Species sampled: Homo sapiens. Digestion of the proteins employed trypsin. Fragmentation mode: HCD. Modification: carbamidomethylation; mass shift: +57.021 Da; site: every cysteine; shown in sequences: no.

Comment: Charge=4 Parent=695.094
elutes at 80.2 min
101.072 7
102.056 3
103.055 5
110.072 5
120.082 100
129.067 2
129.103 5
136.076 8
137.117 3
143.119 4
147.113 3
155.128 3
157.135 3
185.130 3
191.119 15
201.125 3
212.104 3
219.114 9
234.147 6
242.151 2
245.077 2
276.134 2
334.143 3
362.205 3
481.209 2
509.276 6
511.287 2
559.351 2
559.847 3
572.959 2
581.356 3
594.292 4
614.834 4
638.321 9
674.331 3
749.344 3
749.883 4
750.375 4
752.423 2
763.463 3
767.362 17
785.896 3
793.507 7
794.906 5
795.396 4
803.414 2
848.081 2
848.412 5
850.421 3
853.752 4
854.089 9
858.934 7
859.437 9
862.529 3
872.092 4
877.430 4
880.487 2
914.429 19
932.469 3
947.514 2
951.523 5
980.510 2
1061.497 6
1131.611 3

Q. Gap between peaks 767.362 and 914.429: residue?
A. The observed gap, 147.067, agrees with the residue mass of phenylalanine (F), 147.068.

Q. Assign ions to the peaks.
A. 101.072 = Imm-Q, 102.056 = Imm-E, 120.082 = Imm-F, 129.103 = y(1)-H2O+, 147.113 = y(1)+, 191.119 = a(2)+, 201.125 = TV internal, 219.114 = b(2)+, 234.147 = y(2)+, 242.151 = IQ internal, 245.077 = DE internal, 276.134 = QF internal, 334.143 = b(3)+, 362.205 = y(3)+, 509.276 = y(4)+, 572.959 = b(15)+++, 638.321 = y(5)+, 674.331 = b(12)++, 749.344 = y(6)-H2O+, 767.362 = y(6)+, 785.896 = b(14)-H2O++, 794.906 = b(14)++, 850.421 = b(15)-NH3++, 853.752 = y(21)+++, 854.089 = y(21)+++ isotope, 858.934 = b(15)++, 859.437 = b(15)++ isotope, 877.430 = y(22)+++, 914.429 = y(7)+, 932.469 = b(16)++, 1061.497 = y(8)+

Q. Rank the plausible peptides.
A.
1. FADEGTVVKREDIQQFFEEFQSK	very strong, 99%

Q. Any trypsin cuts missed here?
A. 2, on the C-terminal side of K9 and R10.

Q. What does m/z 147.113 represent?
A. The peak at m/z 147.113 is assigned to y(1)+, which represents the last residue (K), charge 1+.

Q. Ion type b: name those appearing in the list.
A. b2, b3, b12, b14, b15 and b16.

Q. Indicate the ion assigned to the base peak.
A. The ion observed at m/z 120.082 is Imm-F. It represents the immonium ion of phenylalanine.